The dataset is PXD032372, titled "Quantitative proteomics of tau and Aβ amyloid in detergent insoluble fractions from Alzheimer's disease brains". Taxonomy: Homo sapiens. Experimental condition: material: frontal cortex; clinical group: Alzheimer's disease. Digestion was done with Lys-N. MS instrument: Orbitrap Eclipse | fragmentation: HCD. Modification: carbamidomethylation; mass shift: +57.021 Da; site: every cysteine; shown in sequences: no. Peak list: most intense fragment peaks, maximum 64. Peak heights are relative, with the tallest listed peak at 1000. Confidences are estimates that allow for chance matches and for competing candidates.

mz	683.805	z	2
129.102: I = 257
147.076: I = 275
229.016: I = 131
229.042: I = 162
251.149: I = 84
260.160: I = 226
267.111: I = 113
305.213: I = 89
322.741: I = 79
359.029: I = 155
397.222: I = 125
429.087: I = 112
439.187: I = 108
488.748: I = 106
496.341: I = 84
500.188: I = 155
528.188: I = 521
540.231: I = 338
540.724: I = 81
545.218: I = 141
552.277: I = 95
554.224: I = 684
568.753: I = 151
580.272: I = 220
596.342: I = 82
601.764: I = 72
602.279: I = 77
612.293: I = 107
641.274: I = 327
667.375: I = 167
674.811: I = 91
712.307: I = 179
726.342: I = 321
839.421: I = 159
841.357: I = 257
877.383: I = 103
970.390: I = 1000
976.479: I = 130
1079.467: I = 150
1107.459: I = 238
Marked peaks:
y1 +Q	147.076
y2 +I	260.160
y3 +H	397.222
y6 +AEE	726.342
y7 +I	839.421
y8 +H	976.479
y8 2+	488.748
y9 2+ +C	568.753
b4	528.188
b5 +I	641.274
b6 +A	712.307
b7 +E	841.357
b8 +E	970.390
b9 +H	1107.459
b9 2+	554.224
b9-H2O 2+	545.218
b10-H2O 2+	601.764
prec-H2O 2+	674.811
int(HI)	251.149
int(EH)	267.111
Candidates, best first:
- [Acetyl]-TSCHIAEEHIQ 0.99
Modified residues: acetylation on the N-terminus; Theoretical neutral mass: 1365.5983 Da; Matched intensity: 65%; Backbone bonds with an ion: 9 of 10; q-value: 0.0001; Protein match: Aspartoacylase (ASPA, P45381); Position in protein: 2-12; Measured neutral mass: 1365.595 Da